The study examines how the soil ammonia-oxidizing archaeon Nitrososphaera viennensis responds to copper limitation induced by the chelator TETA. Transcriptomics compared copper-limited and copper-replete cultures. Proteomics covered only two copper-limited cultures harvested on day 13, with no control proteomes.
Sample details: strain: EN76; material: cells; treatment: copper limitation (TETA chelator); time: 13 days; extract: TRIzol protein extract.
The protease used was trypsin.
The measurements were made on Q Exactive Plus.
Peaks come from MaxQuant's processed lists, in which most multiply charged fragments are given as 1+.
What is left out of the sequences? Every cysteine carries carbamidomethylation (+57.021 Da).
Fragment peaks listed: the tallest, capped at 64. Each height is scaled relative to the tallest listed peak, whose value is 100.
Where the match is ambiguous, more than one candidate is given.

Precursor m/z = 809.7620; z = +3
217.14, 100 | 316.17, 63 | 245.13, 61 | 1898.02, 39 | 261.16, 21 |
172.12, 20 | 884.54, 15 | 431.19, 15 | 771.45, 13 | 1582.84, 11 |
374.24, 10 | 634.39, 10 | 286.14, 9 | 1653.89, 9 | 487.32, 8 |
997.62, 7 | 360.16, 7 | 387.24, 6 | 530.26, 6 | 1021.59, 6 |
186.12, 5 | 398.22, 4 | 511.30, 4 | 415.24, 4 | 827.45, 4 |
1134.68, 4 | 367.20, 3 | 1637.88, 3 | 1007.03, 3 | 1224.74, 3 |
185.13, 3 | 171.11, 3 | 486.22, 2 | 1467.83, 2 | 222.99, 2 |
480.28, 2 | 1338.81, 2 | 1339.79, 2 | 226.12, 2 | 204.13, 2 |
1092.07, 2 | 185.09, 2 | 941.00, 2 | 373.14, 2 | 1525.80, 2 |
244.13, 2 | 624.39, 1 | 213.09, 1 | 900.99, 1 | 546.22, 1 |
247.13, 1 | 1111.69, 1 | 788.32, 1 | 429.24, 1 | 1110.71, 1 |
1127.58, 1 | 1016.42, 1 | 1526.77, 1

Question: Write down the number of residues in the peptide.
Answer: Number of residues: 21.

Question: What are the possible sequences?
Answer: MLAVDPFADENNLILHFLINK [very high]

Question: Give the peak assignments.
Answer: 261.16 y2 | 374.24 y3 | 487.32 y4 | 634.39 y5 | 771.45 y6 | 884.54 y7 | 997.62 y8 | 1110.71 y9 | 1224.74 y10 | 1467.83 y12 | 1582.84 y13 | 1653.89 y14 | 827.45 y14²⁺ | 900.99 y15²⁺ | 1898.02 y16 | 1007.03 y17²⁺ | 1092.07 y19²⁺ | 245.13 b2 | 316.17 b3 | 415.24 b4 | 530.26 b5 | 244.13 y2-NH3 | 941.00 y16-NH3²⁺ | 217.14 a2 | 387.24 a4 | 171.11 int(AV) | 185.09 int(DP-CO) | 185.13 int(LA) | 213.09 int(DP) | 286.14 int(AVD) | 360.16 int(DPF) | 398.22 int(LHF) | 431.19 int(DPFA) | 511.30 int(ILHF)